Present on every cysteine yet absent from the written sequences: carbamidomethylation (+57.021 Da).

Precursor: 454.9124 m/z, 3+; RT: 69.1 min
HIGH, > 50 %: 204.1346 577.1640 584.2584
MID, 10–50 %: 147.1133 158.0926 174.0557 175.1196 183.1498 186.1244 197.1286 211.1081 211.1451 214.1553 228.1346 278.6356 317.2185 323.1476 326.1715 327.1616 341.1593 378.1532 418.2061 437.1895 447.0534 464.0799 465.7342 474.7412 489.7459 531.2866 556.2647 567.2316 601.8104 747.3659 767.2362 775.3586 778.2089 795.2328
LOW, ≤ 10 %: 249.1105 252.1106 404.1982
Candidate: VQLPGTSPELLGK and an aluminium ion in place of three protons (+23.958 Da), position not fixed by the fragments, probability 40%
Observed mass: 1361.715 Da
Fragment ions:
- y1, 147.1133
- y2-18, 186.1244
- y2, 204.1346
- b2-17, 211.1081
- b2, 228.1346
- y3, 317.2185

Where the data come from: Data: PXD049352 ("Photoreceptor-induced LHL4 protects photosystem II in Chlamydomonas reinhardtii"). The material is from Chlamydomonas reinhardtii. Peptides were produced with trypsin as the protease. Spectra were acquired on Orbitrap Exploris 480.